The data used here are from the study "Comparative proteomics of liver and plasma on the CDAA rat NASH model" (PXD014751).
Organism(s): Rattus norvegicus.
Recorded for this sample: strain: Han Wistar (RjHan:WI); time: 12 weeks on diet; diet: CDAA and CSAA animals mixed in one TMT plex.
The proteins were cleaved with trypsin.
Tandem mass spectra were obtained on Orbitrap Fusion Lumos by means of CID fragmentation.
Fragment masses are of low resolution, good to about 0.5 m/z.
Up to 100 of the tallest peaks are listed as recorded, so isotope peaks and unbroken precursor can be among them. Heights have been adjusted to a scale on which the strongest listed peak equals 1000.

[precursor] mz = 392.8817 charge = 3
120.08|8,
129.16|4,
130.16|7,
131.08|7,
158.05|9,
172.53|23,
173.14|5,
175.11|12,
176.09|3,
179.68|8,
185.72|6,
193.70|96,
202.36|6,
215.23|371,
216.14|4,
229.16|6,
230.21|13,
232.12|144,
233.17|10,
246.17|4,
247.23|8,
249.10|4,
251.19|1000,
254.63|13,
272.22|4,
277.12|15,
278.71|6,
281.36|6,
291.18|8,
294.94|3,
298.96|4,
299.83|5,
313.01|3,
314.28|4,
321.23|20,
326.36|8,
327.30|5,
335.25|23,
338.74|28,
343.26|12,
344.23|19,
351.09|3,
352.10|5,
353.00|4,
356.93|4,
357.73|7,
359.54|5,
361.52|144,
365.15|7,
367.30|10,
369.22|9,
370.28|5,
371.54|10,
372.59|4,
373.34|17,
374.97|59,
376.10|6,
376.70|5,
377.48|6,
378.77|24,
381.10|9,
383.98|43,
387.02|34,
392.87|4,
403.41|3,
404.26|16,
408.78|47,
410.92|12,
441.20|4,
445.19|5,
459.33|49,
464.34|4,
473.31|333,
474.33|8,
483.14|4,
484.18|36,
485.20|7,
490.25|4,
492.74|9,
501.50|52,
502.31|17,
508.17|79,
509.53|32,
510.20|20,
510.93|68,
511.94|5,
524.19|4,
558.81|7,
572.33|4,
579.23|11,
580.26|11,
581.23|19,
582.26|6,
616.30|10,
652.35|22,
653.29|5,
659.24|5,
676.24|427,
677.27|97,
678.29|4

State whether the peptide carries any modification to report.
Yes. To report: a TMT 6/10/11-plex tag on the N-terminus.

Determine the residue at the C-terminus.
It is arginine (R).

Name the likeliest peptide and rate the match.
(+229.16)-RDPAFEGR [almost certain]

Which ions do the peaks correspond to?
251.19 b2^2+, 676.24 y6, 473.31 a2 or b6^2+, 232.12 y2, 677.27 y6 iso1, 193.70 b1^2+, 508.17 y4, 408.78 b5^2+, 484.18 b2-NH3, 338.74 y6^2+, 335.25 b4^2+, 652.35 b4-NH3, 485.20 b2-NH3 iso1, 653.29 b4-NH3 iso1

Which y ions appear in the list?
y2, y4 and y6.